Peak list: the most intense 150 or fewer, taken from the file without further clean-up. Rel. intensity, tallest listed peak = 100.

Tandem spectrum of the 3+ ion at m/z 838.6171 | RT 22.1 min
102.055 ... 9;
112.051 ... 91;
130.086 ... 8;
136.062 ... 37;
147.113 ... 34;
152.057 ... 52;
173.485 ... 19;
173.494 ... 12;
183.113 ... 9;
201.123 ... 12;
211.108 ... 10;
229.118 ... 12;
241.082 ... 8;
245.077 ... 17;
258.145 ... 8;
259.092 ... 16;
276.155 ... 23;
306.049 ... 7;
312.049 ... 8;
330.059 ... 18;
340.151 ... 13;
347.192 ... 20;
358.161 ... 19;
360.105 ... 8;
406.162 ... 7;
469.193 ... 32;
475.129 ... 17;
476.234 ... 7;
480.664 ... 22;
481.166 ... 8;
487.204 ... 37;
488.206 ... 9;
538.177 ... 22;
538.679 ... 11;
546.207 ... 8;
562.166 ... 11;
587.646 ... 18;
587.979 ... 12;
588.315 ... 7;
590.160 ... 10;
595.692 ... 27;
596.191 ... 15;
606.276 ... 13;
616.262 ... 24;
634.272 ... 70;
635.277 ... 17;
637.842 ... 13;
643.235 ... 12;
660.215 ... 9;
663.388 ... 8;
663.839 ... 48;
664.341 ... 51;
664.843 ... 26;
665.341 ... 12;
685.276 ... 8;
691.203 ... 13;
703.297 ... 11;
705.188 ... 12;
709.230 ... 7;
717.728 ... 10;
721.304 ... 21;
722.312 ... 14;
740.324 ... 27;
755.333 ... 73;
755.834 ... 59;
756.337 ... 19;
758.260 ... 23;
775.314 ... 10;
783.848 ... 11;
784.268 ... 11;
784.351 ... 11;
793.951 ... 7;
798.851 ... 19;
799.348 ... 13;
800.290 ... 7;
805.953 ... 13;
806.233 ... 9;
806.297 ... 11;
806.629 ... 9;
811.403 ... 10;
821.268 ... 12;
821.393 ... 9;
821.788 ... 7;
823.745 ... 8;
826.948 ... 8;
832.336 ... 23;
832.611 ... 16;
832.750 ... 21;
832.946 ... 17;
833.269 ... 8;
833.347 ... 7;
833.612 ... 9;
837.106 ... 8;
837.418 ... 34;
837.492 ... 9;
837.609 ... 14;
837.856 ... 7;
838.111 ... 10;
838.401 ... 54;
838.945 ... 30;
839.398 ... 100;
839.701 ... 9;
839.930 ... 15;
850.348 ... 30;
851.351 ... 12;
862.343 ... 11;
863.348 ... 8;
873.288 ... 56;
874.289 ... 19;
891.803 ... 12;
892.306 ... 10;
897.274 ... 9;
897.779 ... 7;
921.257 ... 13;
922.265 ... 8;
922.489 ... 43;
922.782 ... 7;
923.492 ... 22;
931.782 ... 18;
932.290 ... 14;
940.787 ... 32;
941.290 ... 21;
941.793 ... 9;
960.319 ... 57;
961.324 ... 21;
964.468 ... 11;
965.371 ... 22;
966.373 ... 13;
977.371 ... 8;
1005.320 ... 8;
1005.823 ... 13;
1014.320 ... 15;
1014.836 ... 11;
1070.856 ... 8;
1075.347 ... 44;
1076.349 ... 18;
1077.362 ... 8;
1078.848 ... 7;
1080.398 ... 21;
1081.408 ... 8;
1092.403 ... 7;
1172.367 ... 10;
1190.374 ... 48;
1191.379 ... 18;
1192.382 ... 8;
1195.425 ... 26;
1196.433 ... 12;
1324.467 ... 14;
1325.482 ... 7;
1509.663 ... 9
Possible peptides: {"EVEEFSEDDDEDDSDDS(ph)EAEK": "very high"}
Mods: phosphorylation on S17
Molecular formula: C95H137N22O56P
Theoretical neutral mass: 2512.8286 Da
Share of listed intensity explained: 52%
Backbone bonds with an ion: 19 of 20
Measured neutral mass: 2512.829 Da
Order not shown by the fragments: E1-V2
Peak annotations:
634.27: b5
960.32: y8
873.29: y7
1190.37: y10
1075.35: y9
487.20: b4
147.11: y1
469.19: b4-H2O
940.79: y16 2+
850.35: b7
595.69: y10 2+
1195.43: b10
616.26: b5-H2O
832.34: b7-H2O
276.16: y2
758.26: y6
480.66: y8 2+
965.37: b8
538.18: y9 2+
1080.40: b9
941.29: y16 2+ isotope
961.32: y8 isotope
832.75: y14 2+
721.30: b6
347.19: y3
358.16: b3
874.29: y7 isotope
1076.35: y9 isotope
1191.38: y10 isotope
931.78: y16-H2O 2+
245.08: internal ED
635.28: b5 isotope
475.13: internal EDDD
832.95: prec-H2O 3+ isotope
259.09: internal EE
832.61: prec-H2O 3+
1014.32: y17 2+
596.19: y10 2+ isotope
1324.47: b11
932.29: y16-H2O 2+ isotope
722.31: b6 isotope
340.15: b3-H2O
606.28: a5
1005.82: y17-H2O 2+ isotope
805.95: prec-H3PO4 3+
966.37: b8 isotope
1196.43: b10 isotope
851.35: b7 isotope
891.80: y16-H3PO4 2+
201.12: a2
229.12: b2
643.24: y5
862.34: y8-H3PO4
538.68: y9 2+ isotope
703.30: b6-H2O
775.31: y7-H3PO4
717.73: y12 2+
892.31: y16-H3PO4 2+ isotope
1172.37: y10-H2O
211.11: b2-H2O
102.06: a1
897.27: y15 2+
941.79: y16 2+ 2nd isotope
660.22: y11 2+
488.21: b4 isotope
360.11: internal EDD
241.08: internal EE-H2O
130.09: y1-NH3
258.15: y2-H2O
823.75: y14-H2O 2+
481.17: y8 2+ isotope
1005.32: y17-H2O 2+
863.35: y8-H3PO4 isotope
977.37: y9-H3PO4
1192.38: y10 2nd isotope
1081.41: b9 isotope
476.23: y4
897.78: y15 2+ isotope
1092.40: y10-H3PO4
406.16: internal EEF
1078.85: y18 2+

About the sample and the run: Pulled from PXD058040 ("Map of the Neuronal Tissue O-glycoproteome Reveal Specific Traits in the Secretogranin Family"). Sample species: Homo sapiens. Sample details: strain: SH-SY5Y; material: conditioned culture medium (secretome); genotype: wild type; medium: serum-free RPMI. The digesting enzyme was trypsin. Instrument: Orbitrap Fusion (fragmentation by HCD).